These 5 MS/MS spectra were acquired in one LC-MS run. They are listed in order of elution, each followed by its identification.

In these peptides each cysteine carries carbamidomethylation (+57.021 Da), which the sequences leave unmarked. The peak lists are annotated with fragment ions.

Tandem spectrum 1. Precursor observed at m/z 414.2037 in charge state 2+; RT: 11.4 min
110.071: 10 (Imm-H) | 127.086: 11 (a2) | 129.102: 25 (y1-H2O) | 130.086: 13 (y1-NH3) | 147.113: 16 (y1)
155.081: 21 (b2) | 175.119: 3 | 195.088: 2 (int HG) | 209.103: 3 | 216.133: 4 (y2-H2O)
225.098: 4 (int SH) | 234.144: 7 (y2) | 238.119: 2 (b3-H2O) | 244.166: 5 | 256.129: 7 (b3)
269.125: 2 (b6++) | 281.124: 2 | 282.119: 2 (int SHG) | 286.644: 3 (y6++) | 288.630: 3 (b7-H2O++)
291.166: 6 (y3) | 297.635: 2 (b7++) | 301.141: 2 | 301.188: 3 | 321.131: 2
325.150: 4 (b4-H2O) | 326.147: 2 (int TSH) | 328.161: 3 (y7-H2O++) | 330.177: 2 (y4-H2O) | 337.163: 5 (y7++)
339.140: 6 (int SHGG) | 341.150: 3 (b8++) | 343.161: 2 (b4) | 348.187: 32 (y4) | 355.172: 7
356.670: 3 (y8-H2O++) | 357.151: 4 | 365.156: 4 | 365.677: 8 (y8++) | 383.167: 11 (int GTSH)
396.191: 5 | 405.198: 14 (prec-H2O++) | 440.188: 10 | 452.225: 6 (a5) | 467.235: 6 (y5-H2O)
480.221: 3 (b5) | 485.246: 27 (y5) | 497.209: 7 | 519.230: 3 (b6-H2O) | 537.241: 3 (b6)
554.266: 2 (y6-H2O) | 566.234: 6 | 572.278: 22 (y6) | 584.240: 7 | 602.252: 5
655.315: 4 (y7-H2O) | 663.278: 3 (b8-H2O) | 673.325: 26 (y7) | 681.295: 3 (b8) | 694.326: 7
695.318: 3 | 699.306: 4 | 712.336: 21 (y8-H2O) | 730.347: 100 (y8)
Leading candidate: PGTSHGGSK - almost certain, 99%
Modifications: none | Molecular formula: C33H54N12O13 | Calculated mass: 826.3933 Da | Matched intensity: 84% | Bonds covered: 8 of 8 | Protein match: Structural maintenance of chromosomes flexible hinge domain-containing protein 1 (SMCHD1, A6NHR9)

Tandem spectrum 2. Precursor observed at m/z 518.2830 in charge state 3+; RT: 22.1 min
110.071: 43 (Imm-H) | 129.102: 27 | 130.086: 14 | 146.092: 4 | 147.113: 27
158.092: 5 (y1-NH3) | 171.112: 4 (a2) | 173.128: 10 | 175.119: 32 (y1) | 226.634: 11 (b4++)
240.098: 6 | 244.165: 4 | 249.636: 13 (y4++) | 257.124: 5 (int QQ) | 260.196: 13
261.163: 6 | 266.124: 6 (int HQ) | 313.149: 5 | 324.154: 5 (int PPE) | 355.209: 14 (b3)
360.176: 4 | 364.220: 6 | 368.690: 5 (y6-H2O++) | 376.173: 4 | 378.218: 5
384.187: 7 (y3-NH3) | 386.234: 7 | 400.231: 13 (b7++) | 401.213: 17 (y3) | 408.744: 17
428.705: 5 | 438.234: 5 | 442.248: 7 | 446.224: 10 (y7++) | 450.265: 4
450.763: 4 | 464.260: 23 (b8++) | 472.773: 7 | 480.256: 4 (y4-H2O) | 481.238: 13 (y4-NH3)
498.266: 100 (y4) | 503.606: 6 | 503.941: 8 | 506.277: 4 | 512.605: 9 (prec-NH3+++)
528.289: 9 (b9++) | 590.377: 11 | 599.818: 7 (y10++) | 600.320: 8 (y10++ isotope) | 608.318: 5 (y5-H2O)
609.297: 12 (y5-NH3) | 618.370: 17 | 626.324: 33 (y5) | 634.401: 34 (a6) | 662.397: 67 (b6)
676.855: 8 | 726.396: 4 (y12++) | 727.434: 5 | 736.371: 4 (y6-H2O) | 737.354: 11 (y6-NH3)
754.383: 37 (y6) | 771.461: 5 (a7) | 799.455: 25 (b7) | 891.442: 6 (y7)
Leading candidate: TPRPPIHQQPPER - almost certain, 99%
Modifications: none | Molecular formula: C68H109N23O19 | Calculated mass: 1551.8270 Da | Matched intensity: 71% | Bonds covered: 9 of 12 | Protein match: Major facilitator superfamily domain-containing protein 10 (MFSD10, Q14728)

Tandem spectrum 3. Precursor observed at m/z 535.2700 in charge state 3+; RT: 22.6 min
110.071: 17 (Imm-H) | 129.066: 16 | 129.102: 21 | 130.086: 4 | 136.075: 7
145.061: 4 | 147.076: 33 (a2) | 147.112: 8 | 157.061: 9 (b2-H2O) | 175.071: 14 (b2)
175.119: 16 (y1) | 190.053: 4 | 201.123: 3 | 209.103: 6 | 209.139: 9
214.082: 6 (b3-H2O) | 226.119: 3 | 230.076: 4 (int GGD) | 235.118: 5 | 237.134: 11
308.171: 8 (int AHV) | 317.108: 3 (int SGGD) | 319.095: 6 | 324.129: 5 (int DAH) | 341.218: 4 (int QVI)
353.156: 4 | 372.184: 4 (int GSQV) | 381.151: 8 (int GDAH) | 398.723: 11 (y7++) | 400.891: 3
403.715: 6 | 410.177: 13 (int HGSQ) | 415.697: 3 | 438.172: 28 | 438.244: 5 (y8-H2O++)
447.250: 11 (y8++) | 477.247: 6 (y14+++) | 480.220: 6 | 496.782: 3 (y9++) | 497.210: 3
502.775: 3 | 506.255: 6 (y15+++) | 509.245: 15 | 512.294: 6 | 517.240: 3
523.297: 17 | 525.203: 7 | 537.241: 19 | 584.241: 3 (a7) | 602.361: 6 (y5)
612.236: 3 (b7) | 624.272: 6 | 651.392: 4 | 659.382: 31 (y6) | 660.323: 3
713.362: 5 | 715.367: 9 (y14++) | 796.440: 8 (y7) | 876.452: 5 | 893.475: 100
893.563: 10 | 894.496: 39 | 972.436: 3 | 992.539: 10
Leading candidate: SSGGDAHVPHGSQVIR - highly likely, 90%
Modifications: none | Molecular formula: C66H106N24O23 | Calculated mass: 1602.7863 Da | Matched intensity: 37% | Bonds covered: 8 of 15 | Protein match: Presequence protease, mitochondrial (PITRM1, Q5JRX3)

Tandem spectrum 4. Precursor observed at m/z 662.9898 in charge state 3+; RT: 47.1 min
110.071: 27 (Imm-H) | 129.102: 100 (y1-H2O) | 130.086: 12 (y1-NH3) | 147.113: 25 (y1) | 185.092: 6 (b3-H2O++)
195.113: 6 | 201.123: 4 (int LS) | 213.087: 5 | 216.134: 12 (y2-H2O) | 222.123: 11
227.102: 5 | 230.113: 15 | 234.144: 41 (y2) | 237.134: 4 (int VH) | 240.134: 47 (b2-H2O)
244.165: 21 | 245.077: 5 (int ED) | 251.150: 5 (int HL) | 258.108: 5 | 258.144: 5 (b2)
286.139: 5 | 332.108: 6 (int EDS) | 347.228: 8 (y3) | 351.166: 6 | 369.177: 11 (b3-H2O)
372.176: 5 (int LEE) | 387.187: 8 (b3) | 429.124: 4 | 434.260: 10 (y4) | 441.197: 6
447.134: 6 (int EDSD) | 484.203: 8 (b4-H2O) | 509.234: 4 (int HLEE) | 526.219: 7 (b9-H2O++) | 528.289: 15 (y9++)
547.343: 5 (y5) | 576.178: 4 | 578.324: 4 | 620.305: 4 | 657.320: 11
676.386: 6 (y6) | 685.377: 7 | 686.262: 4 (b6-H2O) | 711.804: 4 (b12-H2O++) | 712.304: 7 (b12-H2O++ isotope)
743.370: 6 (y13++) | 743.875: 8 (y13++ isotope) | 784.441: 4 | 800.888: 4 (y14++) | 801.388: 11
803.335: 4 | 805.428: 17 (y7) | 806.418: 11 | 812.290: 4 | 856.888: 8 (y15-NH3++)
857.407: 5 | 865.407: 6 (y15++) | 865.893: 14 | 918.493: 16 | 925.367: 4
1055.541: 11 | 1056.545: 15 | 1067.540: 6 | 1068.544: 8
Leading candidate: EKEDSDEVHLEELSLSK - almost certain, 99%
Modifications: none | Molecular formula: C83H135N21O35 | Calculated mass: 1985.9429 Da | Matched intensity: 66% | Bonds covered: 11 of 16 | Protein match: Lymphocyte-specific protein 1 (LSP1, P33241)

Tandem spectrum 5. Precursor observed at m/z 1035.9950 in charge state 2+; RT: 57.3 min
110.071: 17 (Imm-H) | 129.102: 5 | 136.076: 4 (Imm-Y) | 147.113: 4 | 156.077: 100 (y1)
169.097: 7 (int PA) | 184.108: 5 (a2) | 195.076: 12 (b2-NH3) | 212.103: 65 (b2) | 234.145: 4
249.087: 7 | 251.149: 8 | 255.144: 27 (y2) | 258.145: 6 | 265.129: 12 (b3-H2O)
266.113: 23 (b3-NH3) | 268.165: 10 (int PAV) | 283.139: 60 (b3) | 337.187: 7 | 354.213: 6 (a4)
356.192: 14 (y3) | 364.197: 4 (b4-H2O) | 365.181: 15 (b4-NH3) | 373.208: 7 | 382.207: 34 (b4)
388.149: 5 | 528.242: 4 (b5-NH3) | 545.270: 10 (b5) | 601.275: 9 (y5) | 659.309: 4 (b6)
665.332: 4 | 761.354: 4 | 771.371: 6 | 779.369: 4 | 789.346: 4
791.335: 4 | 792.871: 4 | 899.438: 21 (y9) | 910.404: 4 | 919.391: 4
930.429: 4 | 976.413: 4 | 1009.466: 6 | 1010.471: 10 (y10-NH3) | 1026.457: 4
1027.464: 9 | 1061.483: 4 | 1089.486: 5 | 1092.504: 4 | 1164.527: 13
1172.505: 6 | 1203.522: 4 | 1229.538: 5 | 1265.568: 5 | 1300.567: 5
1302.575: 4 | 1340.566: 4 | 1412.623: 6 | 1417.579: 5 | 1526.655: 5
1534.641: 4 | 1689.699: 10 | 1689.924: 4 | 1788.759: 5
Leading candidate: NPAVYNFTHQGAGLNMTVH - almost certain, 99%
Modifications: none | Molecular formula: C91H135N27O27S | Calculated mass: 2069.9741 Da | Matched intensity: 69% | Bonds covered: 10 of 18 | Protein match: Unconventional myosin-Ig (MYO1G, B0I1T2)

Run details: The sample under study is from Homo sapiens. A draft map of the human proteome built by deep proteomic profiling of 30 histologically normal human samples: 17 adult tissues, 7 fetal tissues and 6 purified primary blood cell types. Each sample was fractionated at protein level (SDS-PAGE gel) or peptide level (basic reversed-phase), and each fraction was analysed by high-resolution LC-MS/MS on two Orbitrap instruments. The sample: clinical group: histologically normal; time: adult; material: CD8+ T cells; extract: basic reversed-phase peptide fractionation; method: basic reversed-phase fractionation, LTQ Orbitrap Elite; fraction: 21. The spectra were recorded with HCD fragmentation.